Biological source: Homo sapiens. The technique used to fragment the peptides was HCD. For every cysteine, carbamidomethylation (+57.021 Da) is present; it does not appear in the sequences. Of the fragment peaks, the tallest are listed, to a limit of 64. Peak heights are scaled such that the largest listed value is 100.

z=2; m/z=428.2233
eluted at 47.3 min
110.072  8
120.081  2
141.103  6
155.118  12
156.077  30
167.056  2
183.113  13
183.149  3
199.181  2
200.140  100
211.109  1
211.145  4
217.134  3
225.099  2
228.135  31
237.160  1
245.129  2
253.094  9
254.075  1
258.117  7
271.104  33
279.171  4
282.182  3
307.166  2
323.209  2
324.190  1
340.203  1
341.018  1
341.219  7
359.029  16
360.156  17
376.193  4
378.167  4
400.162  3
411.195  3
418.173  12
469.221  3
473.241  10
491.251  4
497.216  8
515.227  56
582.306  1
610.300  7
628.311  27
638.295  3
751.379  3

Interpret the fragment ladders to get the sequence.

With m/z 428.2233 and charge 2+, the precursor has a neutral mass of 854.432 Da.

y series, C-terminal end first, starting from the mass of water plus a proton (19.018):
y1 156.077: +137.059 = H
y2 271.104: +115.027 = D
y3 418.173: +147.069 = F
y4 515.227: +97.054 = P
y5 628.311: +113.084 = L/I
Remaining mass between the last y ion and MH+: 227.13 = a gap that may be A + R, or L/I + N, or Q + V (this step gives no order)

Start at 1.007 (a proton) and follow the b series from the N-terminus:
b2 228.135: +227.128 = a gap that may be A + R, or L/I + N, or Q + V (this step gives no order)
b3 341.219: +113.084 = L/I

The steps fix [227.128]LPFDH, where a mass stands for residues that they leave open. I and L are not distinguished.

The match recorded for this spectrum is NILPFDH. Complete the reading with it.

227.128 = NI (calculated 227.127)
Whole peptide: calculated 854.429 Da, measured 854.432.

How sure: very strong, 99%
Peak labels: 110.072 [Imm-H], 120.081 [Imm-F], 156.077 [y1], 183.149 [LP-CO internal], 200.140 [a2], 211.109 [b2-NH3], 211.145 [LP internal], 217.134 [PF-CO internal], 228.135 [b2], 245.129 [PF internal], 253.094 [y2-H2O], 258.117 [y4^2+], 271.104 [y2], 323.209 [b3-H2O], 324.190 [b3-NH3], 341.219 [b3], 360.156 [PFD internal], 400.162 [y3-H2O], 418.173 [y3], 473.241 [LPFD internal], 497.216 [y4-H2O], 515.227 [y4], 610.300 [y5-H2O], 628.311 [y5]